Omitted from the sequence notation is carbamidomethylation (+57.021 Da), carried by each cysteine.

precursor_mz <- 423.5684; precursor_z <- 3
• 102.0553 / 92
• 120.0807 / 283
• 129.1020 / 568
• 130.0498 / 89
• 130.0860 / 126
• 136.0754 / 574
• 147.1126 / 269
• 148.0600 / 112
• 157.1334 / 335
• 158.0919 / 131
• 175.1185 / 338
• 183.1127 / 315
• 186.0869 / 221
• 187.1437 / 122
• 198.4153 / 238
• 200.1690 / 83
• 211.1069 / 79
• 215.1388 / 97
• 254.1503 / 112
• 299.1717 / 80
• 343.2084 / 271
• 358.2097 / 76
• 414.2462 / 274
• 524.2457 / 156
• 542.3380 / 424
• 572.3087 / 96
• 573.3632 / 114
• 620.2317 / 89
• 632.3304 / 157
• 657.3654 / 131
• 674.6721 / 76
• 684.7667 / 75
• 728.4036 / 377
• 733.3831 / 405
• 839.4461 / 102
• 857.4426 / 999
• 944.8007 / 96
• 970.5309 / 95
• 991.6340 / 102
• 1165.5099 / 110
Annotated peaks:
102.06	immonium E
158.09	y1-NH3
175.12	y1
211.11	b2-NH3
299.17	b3
343.21	y3
414.25	y4
542.34	y5
657.37	y6
728.40	y7
839.45	y8-H2O
857.44	y8
970.53	y9
Best match: LNAIEADKAPAR - firm
Mods: none | Formula: C54H93N17O18 | Calculated mass: 1267.6884 Da | Intensity explained: 40% | Source protein: Putative atp-dependent transporter (G4V904) | Protein positions: 312-323 | Organism: Schistosoma mansoni | Precursor neutral mass: 1267.683 Da | Order not fixed by the main ion series: L1-A3, P10-A11

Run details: Organism(s): Schistosoma mansoni. Sample conditions: material: esophageal fragment of adult worm; time: adult, 45 days after mouse infection. Digestion was done with trypsin. The instrument was Q Exactive HF.